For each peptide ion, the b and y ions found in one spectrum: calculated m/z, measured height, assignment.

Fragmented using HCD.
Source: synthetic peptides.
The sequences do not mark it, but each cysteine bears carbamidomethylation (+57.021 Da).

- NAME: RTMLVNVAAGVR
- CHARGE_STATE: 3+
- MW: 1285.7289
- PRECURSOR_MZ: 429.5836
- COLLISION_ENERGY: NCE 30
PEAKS
<p m="175.119" h="0.202"/> y1;
<p m="251.644" h="0.010"/> b4++;
<p m="274.187" h="0.014"/> y2;
<p m="301.178" h="0.055"/> b5++;
<p m="331.209" h="0.279"/> y3;
<p m="358.200" h="0.037"/> b6++;
<p m="389.197" h="0.142"/> b3;
<p m="402.246" h="0.808"/> y4;
<p m="407.734" h="0.044"/> b7++;
<p m="473.283" h="1.000"/> y5;
<p m="502.281" h="0.799"/> b4;
<p m="572.352" h="0.164"/> y6;
<p m="601.349" h="0.440"/> b5;
<p m="686.394" h="0.221"/> y7;
<p m="715.392" h="0.930"/> b6;
<p m="814.460" h="0.098"/> b7;
<p m="885.497" h="0.011"/> b8

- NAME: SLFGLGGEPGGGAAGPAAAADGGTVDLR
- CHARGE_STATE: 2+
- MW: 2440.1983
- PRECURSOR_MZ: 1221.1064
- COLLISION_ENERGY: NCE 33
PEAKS
<p m="175.119" h="0.150"/> y1;
<p m="201.123" h="0.097"/> b2;
<p m="288.203" h="0.792"/> y2;
<p m="403.230" h="0.115"/> y3;
<p m="405.213" h="0.178"/> b4;
<p m="717.389" h="0.784"/> y7;
<p m="761.383" h="0.151"/> b8;
<p m="832.416" h="0.206"/> y8;
<p m="840.919" h="0.465"/> y20++;
<p m="903.453" h="0.212"/> y9;
<p m="915.457" h="0.072"/> b10;
<p m="974.490" h="0.286"/> y10;
<p m="1045.527" h="0.172"/> y11;
<p m="1213.617" h="0.396"/> y13;
<p m="1270.639" h="0.525"/> y14;
<p m="1341.676" h="0.344"/> y15;
<p m="1412.713" h="0.159"/> y16;
<p m="1469.734" h="0.165"/> y17;
<p m="1526.756" h="0.079"/> y18;
<p m="1583.777" h="0.088"/> y19;
<p m="1680.830" h="1.000"/> y20

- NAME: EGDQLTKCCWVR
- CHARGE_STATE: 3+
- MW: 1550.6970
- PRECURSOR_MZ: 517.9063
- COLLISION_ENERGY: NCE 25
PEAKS
<p m="175.119" h="0.123"/> y1;
<p m="187.071" h="0.026"/> b2;
<p m="274.187" h="0.063"/> y2;
<p m="390.668" h="0.039"/> y5++;
<p m="454.715" h="0.321"/> y6++;
<p m="460.267" h="0.135"/> y3;
<p m="505.239" h="1.000"/> y7++;
<p m="561.781" h="0.616"/> y8++;
<p m="620.297" h="0.141"/> y4;
<p m="625.810" h="0.113"/> y9++;
<p m="683.324" h="0.059"/> y10++;
<p m="711.834" h="0.117"/> y11++;
<p m="780.328" h="0.190"/> y5

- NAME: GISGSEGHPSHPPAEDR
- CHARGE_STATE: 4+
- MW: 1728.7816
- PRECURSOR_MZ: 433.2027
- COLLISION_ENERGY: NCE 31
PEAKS
<p m="171.113" h="0.148"/> b2;
<p m="175.119" h="0.114"/> y1;
<p m="258.145" h="0.023"/> b3;
<p m="290.146" h="0.089"/> y2;
<p m="294.143" h="0.167"/> y5++;
<p m="342.669" h="1.000"/> y6++;
<p m="381.516" h="0.030"/> y10+++;
<p m="381.844" h="0.010"/> b12+++;
<p m="411.199" h="0.084"/> y7++;
<p m="419.188" h="0.012"/> y3;
<p m="437.874" h="0.008"/> b14+++;
<p m="443.537" h="0.023"/> y12+++;
<p m="454.715" h="0.027"/> y8++;
<p m="455.207" h="0.009"/> b10++;
<p m="472.548" h="0.119"/> y13+++;
<p m="490.226" h="0.068"/> y4;
<p m="491.555" h="0.141"/> y14+++;
<p m="503.241" h="0.363"/> y9++;
<p m="520.566" h="0.347"/> y15+++;
<p m="571.771" h="0.052"/> y10++;
<p m="572.263" h="0.028"/> b12++;
<p m="587.278" h="0.487"/> y5;
<p m="600.281" h="0.135"/> y11++;
<p m="656.307" h="0.019"/> b14++;
<p m="664.803" h="0.083"/> y12++;
<p m="684.331" h="0.439"/> y6;
<p m="708.319" h="0.112"/> y13++;
<p m="736.829" h="0.072"/> y14++;
<p m="821.390" h="0.023"/> y7;
<p m="908.422" h="0.024"/> y8;
<p m="1005.475" h="0.123"/> y9

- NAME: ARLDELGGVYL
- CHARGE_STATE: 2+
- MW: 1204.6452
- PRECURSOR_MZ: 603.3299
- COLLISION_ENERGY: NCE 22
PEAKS
<p m="132.102" h="0.060"/> y1;
<p m="295.165" h="0.571"/> y2;
<p m="378.206" h="0.004"/> b7++;
<p m="394.234" h="0.007"/> y3;
<p m="406.717" h="0.026"/> b8++;
<p m="451.255" h="0.005"/> y4;
<p m="456.251" h="0.164"/> b9++;
<p m="456.257" h="0.164"/> b4;
<p m="508.277" h="0.015"/> y5;
<p m="537.783" h="0.145"/> b10++;
<p m="585.299" h="0.021"/> b5;
<p m="621.361" h="0.008"/> y6;
<p m="698.383" h="0.050"/> b6;
<p m="755.405" h="0.025"/> b7;
<p m="812.426" h="0.134"/> b8;
<p m="911.495" h="1.000"/> b9;
<p m="978.514" h="0.004"/> y9;
<p m="1074.558" h="0.146"/> b10

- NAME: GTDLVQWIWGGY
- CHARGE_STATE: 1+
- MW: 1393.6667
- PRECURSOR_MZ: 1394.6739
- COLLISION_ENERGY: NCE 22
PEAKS
<p m="387.187" h="0.018"/> b4;
<p m="482.203" h="0.057"/> y4;
<p m="486.256" h="0.053"/> b5;
<p m="595.287" h="0.028"/> y5;
<p m="614.314" h="0.091"/> b6;
<p m="781.367" h="0.240"/> y6;
<p m="800.394" h="0.464"/> b7;
<p m="909.425" h="0.207"/> y7;
<p m="913.478" h="1.000"/> b8;
<p m="1008.494" h="0.029"/> y8;
<p m="1099.557" h="0.585"/> b9;
<p m="1121.578" h="0.009"/> y9;
<p m="1156.579" h="0.245"/> b10;
<p m="1213.600" h="0.165"/> b11;
<p m="1236.605" h="0.005"/> y10

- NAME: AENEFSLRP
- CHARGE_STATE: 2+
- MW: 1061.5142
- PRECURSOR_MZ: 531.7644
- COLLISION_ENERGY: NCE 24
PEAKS
<p m="116.071" h="0.386"/> y1;
<p m="201.087" h="0.755"/> b2;
<p m="272.172" h="0.199"/> y2;
<p m="315.130" h="0.219"/> b3;
<p m="431.725" h="0.193"/> y7++;
<p m="444.173" h="0.227"/> b4;
<p m="472.288" h="0.610"/> y4;
<p m="619.356" h="1.000"/> y5;
<p m="748.399" h="0.319"/> y6;
<p m="862.442" h="0.844"/> y7;
<p m="947.458" h="0.410"/> b8

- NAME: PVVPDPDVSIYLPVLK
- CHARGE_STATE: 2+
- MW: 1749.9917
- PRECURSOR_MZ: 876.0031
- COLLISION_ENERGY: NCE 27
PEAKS
<p m="147.113" h="0.026"/> y1;
<p m="197.128" h="1.000"/> b2;
<p m="260.197" h="0.068"/> y2;
<p m="296.197" h="0.795"/> b3;
<p m="393.250" h="0.043"/> b4;
<p m="456.318" h="0.185"/> y4;
<p m="508.277" h="0.140"/> b5;
<p m="569.402" h="0.043"/> y5;
<p m="622.368" h="0.187"/> y11++;
<p m="728.408" h="0.407"/> y13++;
<p m="732.465" h="0.072"/> y6;
<p m="777.943" h="0.386"/> y14++;
<p m="932.582" h="0.110"/> y8;
<p m="1243.730" h="0.310"/> y11;
<p m="1295.688" h="0.064"/> b12;
<p m="1358.757" h="0.039"/> y12;
<p m="1455.809" h="0.968"/> y13;
<p m="1554.878" h="0.042"/> y14